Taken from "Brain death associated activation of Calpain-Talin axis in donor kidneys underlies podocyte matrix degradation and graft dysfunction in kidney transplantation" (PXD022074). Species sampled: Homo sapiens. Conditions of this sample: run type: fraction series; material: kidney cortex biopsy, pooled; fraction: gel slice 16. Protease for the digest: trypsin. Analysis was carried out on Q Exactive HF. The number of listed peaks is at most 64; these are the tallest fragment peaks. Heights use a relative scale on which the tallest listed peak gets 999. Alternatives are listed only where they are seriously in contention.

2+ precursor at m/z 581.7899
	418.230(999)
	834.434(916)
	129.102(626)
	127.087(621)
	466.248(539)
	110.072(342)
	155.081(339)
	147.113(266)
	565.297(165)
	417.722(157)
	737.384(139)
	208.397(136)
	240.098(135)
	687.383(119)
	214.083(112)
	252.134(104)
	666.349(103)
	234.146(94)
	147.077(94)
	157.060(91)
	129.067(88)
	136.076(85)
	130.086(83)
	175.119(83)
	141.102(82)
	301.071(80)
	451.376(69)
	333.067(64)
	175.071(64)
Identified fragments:
  147.113 y1
  234.146 y2
  418.230 y4
  565.297 y5
  666.349 y6
  737.384 y7
  834.434 y8
  417.722 y8^2
  466.248 y9^2
  175.071 b2
  129.102 y1-18
  130.086 y1-17
  157.060 b2-18
  214.083 b3-18
  147.077 a2
  127.087 int. GP-28
  155.081 int. GP
  252.134 int. GPP
Suggested sequence: SSGPPATFPSSK, probability 99%
Chemical formula: C51H79N13O18 | Monoisotopic mass: 1161.5666 Da | Backbone bonds with an ion: 9 of 11 | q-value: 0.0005 | Precursor neutral mass: 1161.565 Da | Order not fixed by the main ion series: P9-S10